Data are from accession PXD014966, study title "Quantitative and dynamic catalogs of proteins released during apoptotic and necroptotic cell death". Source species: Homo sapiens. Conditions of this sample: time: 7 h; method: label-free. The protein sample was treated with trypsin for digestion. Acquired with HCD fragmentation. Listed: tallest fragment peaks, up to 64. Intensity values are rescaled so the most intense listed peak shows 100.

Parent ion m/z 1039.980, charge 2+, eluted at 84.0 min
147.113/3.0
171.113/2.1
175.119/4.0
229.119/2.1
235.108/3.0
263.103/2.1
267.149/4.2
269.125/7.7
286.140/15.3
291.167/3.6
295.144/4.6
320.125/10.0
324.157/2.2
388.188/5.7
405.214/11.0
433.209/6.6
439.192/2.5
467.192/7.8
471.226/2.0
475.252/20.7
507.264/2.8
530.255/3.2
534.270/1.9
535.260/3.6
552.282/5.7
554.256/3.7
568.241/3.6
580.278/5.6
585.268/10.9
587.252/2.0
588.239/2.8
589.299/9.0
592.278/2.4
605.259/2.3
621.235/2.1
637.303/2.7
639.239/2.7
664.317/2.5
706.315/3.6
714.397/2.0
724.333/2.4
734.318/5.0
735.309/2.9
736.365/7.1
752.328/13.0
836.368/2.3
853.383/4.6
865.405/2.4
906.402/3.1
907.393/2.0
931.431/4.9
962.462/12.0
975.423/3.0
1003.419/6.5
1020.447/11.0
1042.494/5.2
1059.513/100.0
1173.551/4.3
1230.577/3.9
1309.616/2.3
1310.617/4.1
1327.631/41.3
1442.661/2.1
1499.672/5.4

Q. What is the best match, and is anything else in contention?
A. LGDFFGDPGNPPEFNPSGSK
Probability correct: 99%
Other contenders: none

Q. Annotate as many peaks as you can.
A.
147.113	y1
291.167	y3
475.252	y5
589.299	y6
736.365	y7
865.405	y8
962.462	y9
1059.513	y10
530.255	y10++
1173.551	y11
1230.577	y12
1327.631	y13
664.317	y13++
1442.661	y14
1499.672	y15
171.113	b2
286.140	b3
433.209	b4
580.278	b5
637.303	b6
752.328	b7
906.402	b9
1020.447	b10
1042.494	y10-NH3
1309.616	y13-H2O
734.318	b7-H2O
1003.419	b10-NH3
405.214	a4
552.282	a5
724.333	a7
235.108	internal DF-CO
263.103	internal DF
267.149	internal FF-CO
269.125	internal PGN
295.144	internal FF
320.125	internal GDF
324.157	internal PPE
467.192	internal GDFF
471.226	internal PPEF
585.268	internal PPEFN
592.278	internal PGNPPE

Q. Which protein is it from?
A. General transcription factor IIH subunit 3 (GTF2H3, Q13889), residues 78 to 97.

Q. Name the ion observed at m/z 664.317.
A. m/z 664.317 is labelled y13++, which refers to the last 13 residues (PGNPPEFNPSGSK), charge 2+.

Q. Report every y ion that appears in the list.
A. y1, y3, y5, y6, y7, y8, y9, y10, y11, y12, y13, y14 and y15.

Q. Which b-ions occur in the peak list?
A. b2, b3, b4, b5, b6, b7, b9 and b10.